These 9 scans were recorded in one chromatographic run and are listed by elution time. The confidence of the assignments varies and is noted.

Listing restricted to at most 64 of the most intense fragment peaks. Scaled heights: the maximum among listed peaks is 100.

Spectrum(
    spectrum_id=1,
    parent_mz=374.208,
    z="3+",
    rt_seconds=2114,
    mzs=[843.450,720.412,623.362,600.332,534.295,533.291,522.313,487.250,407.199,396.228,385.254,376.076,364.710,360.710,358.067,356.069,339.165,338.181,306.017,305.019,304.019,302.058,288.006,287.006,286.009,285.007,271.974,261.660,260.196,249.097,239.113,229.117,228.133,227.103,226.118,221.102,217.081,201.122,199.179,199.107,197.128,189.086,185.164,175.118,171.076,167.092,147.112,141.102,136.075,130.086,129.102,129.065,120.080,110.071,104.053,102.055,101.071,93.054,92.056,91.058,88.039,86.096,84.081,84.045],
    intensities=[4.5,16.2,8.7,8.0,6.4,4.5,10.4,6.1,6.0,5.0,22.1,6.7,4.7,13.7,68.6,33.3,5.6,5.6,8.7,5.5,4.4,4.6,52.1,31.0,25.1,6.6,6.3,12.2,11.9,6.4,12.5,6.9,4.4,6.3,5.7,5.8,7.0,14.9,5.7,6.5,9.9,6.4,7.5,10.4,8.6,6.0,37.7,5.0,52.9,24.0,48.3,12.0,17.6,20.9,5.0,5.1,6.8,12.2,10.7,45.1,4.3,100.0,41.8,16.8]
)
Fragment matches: 175.118 = y1; 385.254 = y3; 522.313 = y4; 261.660 = y4^2; 623.362 = y5; 720.412 = y6; 360.710 = y6^2; 396.228 = y7^2; 217.081 = b2; 189.086 = a2; 407.199 = internal-APTH; 86.096 = imm(L/I); 88.039 = imm(D); 110.071 = imm(H)
ID: TDLAPTHPIR
Probability: 95%

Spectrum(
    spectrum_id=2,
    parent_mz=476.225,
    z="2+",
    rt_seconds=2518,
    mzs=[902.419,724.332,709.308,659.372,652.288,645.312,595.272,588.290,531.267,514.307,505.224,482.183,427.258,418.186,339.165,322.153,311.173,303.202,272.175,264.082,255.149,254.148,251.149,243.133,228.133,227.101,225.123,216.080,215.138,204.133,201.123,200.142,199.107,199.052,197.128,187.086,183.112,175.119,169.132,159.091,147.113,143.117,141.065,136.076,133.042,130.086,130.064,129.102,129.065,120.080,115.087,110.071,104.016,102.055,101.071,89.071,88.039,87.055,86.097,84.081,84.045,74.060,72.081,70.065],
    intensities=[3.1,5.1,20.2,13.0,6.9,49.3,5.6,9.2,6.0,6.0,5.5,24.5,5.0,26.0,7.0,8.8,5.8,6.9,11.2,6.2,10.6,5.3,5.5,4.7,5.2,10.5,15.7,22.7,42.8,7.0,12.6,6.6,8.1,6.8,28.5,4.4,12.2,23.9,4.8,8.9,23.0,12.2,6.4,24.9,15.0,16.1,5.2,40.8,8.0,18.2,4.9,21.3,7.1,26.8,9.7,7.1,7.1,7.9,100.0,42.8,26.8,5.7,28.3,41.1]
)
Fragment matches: 175.119 = y1; 322.153 = y2; 482.183 = y3; 595.272 = y4; 652.288 = y5; 709.308 = y6; 243.133 = b2; 418.186 = y3-CH4SO; 531.267 = y4-CH4SO; 588.290 = y5-CH4SO; 645.312 = y6-CH4SO; 225.123 = b2-H2O; 339.165 = b4-H2O; 102.055 = a1; 215.138 = a2; 228.133 = internal-LGG; 84.045 = imm(E-H2O); 86.097 = imm(L/I); 133.042 = imm(C(cam))
ID: ELGGLC[+57.0215]M[+15.9949]R
Probability: 90%

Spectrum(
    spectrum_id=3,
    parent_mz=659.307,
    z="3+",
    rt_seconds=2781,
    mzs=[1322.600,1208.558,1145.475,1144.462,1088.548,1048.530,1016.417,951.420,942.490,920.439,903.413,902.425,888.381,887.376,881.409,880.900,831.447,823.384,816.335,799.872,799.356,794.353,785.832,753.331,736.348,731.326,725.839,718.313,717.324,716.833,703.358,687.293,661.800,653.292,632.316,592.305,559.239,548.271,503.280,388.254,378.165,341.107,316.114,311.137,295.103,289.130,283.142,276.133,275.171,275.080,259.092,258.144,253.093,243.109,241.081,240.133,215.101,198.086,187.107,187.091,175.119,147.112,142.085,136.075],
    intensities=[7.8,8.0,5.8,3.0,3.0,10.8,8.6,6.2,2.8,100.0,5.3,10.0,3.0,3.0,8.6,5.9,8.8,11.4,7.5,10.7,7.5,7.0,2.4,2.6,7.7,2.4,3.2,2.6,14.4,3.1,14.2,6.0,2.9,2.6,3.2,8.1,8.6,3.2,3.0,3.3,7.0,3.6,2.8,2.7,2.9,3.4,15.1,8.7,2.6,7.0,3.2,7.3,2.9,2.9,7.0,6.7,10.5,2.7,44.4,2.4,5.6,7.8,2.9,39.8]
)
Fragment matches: 175.119 = y1; 548.271 = y5; 736.348 = y7; 823.384 = y8; 920.439 = y9; 1048.530 = y10; 1208.558 = y11; 1322.600 = y12; 661.800 = y12^2; 725.839 = y13^2; 799.356 = y14^2; 880.900 = y15^2; 215.101 = b2; 378.165 = b3; 653.292 = b5; 902.425 = y9-H2O; 903.413 = y9-NH3; 716.833 = y13-H2O^2; 717.324 = y13-NH3^2; 187.107 = a2; 243.109 = internal-QN; 275.080 = internal-NC[+57.0215]; 276.133 = internal-FQ; 283.142 = internal-YF-CO; 289.130 = internal-C[+57.0215]K; 311.137 = internal-YF; 136.075 = imm(Y); 881.409 = y15^2 M+1
ID: DVYFQNC[+57.0215]KPSSTNSTAR at M+1
Probability: 99%

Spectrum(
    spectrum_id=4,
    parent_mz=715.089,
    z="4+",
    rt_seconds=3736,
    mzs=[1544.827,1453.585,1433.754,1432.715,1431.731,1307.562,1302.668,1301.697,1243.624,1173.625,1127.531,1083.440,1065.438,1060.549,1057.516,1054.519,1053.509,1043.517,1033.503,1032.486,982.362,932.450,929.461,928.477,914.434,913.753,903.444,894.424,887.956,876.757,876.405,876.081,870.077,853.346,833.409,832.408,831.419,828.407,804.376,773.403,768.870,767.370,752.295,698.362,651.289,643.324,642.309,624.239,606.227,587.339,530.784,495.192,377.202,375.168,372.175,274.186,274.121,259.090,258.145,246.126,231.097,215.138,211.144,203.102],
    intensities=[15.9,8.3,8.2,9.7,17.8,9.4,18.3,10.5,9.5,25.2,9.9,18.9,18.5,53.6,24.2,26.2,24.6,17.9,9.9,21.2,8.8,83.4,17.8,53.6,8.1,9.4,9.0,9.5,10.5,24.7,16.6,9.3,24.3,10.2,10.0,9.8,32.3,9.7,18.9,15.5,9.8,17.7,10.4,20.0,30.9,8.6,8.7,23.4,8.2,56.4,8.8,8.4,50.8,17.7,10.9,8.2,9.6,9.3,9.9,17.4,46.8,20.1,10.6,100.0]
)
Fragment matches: 377.202 = y3; 587.339 = y5; 831.419 = y7; 932.450 = y8; 1060.549 = y9; 530.784 = y9^2; 1173.625 = y10; 1302.668 = y11; 1431.731 = y12; 1544.827 = y13; 876.081 = y22^3; 231.097 = b2; 1083.440 = b9; 642.309 = b16^3; 258.145 = y2-H2O; 698.362 = y6-H2O; 914.434 = y8-H2O; 1043.517 = y9-NH3; 643.324 = y11-NH3^2; 828.407 = y14-NH3^2; 929.461 = y16-NH3^2; 1057.516 = y18-H2O^2; 1065.438 = b9-H2O; 203.102 = a2; 211.144 = internal-PI; 215.138 = internal-IT; 259.090 = internal-EE; 372.175 = internal-IEE; 495.192 = internal-ENNH
ID: TEENNHEQTTQIEEIKTDEPITEK at M+1
Probability: 75%
Close rivals: TEENNHEQTTQ[+0.9840]IEEIKTDEPITEK [10%]
The 1 Da shift has two readings: isotope or deamidation.

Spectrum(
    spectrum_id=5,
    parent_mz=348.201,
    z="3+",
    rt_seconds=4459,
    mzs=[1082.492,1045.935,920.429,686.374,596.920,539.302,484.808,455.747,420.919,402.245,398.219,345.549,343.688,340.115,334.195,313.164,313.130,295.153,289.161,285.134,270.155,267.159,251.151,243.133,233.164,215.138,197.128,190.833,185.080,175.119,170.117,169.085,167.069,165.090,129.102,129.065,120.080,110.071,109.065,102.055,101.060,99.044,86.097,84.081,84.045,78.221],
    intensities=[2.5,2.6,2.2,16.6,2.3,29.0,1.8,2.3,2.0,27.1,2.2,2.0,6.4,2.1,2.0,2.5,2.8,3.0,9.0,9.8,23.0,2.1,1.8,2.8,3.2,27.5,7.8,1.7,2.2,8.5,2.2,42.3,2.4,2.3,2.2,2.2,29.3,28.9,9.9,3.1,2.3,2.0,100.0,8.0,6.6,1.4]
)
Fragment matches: 175.119 = y1; 289.161 = y2; 402.245 = y3; 539.302 = y4; 270.155 = y4^2; 686.374 = y5; 343.688 = y5^2; 267.159 = y6^3; 243.133 = b2; 455.747 = y7-H2O^2; 215.138 = a2; 251.151 = internal-HL; 285.134 = internal-FH; 398.219 = internal-IFH; 84.045 = imm(E-H2O); 86.097 = imm(L/I); 102.055 = imm(E); 110.071 = imm(H); 120.080 = imm(F)
ID: LEIFHLNR at M+1
Probability: 99%

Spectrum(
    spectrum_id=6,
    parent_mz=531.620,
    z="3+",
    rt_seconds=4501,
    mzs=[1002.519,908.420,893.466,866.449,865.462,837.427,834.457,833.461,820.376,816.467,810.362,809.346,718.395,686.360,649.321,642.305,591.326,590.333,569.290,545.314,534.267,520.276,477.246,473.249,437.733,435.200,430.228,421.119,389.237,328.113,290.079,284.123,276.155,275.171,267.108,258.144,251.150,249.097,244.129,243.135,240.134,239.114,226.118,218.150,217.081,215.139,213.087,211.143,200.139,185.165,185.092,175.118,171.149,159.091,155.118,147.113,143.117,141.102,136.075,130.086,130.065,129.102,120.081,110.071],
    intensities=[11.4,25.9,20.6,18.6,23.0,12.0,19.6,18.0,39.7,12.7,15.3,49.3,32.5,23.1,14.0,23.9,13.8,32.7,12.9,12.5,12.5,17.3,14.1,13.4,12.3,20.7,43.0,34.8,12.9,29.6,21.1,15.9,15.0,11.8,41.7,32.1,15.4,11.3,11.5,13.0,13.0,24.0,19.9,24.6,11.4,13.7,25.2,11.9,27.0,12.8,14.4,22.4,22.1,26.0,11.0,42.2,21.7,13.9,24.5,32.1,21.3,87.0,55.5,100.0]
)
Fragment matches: 147.113 = y1; 218.150 = y2; 275.171 = y3; 435.200 = y4; 534.267 = y5; 718.395 = y7; 865.462 = y8; 1002.519 = y9; 267.108 = b2; 477.246 = b4; 590.333 = b5; 437.733 = b7^2; 473.249 = b8^2; 129.102 = y1-H2O; 130.086 = y1-NH3; 200.139 = y2-H2O; 258.144 = y3-NH3; 249.097 = b2-H2O; 239.114 = a2; 110.071 = imm(H); 120.081 = imm(F)
ID: HEPLIHFALVC[+57.0215]GAK at M+1
Probability: 99%

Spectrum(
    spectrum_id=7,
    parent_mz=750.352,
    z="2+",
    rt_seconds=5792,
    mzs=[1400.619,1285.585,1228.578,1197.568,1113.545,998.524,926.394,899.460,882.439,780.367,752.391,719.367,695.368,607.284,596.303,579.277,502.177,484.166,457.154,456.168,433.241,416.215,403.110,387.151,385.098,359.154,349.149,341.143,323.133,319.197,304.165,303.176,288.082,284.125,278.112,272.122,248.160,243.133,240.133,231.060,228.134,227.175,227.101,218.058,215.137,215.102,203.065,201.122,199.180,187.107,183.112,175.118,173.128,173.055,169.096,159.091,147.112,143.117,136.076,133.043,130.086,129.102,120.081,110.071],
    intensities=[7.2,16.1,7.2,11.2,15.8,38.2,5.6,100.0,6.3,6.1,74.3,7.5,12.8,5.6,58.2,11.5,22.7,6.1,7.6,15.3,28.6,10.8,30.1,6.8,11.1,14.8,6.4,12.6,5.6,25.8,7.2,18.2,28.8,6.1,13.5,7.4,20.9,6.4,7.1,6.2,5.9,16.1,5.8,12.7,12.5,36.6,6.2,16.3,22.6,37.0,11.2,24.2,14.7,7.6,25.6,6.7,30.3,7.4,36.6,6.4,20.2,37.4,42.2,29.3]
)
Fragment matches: 147.112 = y1; 248.160 = y2; 319.197 = y3; 433.241 = y4; 596.303 = y5; 695.368 = y6; 752.391 = y7; 899.460 = y8; 998.524 = y9; 1113.545 = y10; 1228.578 = y11; 1285.585 = y12; 1400.619 = y13; 215.102 = b2; 272.122 = b3; 387.151 = b4; 502.177 = b5; 129.102 = y1-H2O; 130.086 = y1-NH3; 416.215 = y4-NH3; 579.277 = y5-NH3; 882.439 = y8-NH3; 484.166 = b5-H2O; 187.107 = a2; 359.154 = a4; 173.055 = internal-DG; 203.065 = internal-N[+0.9840]D-CO; 231.060 = internal-N[+0.9840]D; 278.112 = internal-YN; 288.082 = internal-DGN[+0.9840]; 304.165 = internal-VFG; 349.149 = internal-YNA; 403.110 = internal-DGN[+0.9840]D; 120.081 = imm(F); 136.076 = imm(Y)
ID: VDGN[+0.9840]DVFGVYNATK
Probability: 99%

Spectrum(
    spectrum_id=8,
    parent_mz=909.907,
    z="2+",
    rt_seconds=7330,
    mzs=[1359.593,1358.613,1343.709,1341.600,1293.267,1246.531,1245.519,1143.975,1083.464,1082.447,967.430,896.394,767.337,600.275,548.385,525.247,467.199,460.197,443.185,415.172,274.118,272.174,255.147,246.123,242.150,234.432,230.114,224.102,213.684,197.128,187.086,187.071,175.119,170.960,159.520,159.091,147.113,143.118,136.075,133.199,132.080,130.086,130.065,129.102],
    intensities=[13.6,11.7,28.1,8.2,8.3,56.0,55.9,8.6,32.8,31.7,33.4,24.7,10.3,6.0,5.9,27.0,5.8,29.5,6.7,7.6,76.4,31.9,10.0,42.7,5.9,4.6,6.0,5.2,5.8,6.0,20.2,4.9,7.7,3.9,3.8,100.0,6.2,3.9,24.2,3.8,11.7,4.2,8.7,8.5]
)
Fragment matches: 147.113 = y1; 525.247 = y4; 896.394 = y7; 967.430 = y8; 1082.447 = y9; 1245.519 = y10; 1358.613 = y11; 274.118 = b2; 460.197 = b3; 129.102 = y1-H2O; 130.086 = y1-NH3; 246.123 = a2; 187.071 = internal-DA; 443.185 = internal-AENQ; 136.075 = imm(Y); 159.091 = imm(W); 1246.531 = y10 M+1
ID: SWWLYDAENQC[+57.0215]AFK at M+1
Probability: 99%

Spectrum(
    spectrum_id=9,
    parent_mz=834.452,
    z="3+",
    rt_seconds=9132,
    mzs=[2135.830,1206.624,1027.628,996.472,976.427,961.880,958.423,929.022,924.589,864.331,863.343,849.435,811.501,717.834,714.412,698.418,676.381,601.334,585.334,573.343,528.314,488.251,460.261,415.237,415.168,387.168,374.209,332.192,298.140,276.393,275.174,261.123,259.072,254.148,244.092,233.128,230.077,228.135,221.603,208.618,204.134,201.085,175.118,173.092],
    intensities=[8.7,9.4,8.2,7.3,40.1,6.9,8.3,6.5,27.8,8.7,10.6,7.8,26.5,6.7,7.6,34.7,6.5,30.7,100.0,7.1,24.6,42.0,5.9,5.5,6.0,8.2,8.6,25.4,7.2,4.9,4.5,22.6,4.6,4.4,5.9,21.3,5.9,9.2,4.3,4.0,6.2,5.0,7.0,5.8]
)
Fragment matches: 204.134 = y2; 275.174 = y3; 332.192 = y4; 528.314 = y6; 585.334 = y7; 698.418 = y8; 811.501 = y9; 924.589 = y10; 863.343 = b8; 976.427 = b9; 259.072 = b2-H2O; 415.168 = b4-H2O; 958.423 = b9-H2O; 228.135 = internal-IN; 233.128 = internal-PY-CO; 254.148 = internal-GPV; 261.123 = internal-PY; 374.209 = internal-IPY; 488.251 = internal-PYIN; 601.334 = internal-PYINI; 714.412 = internal-PYINIL
ID: EM[+15.9949]GVSEDVIPYINILLLGPVGAGK at M+1
Probability: 90%

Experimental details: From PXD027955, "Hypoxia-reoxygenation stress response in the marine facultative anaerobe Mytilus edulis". Taxon: Mytilus edulis. Enzyme: trypsin. The data come from Q Exactive.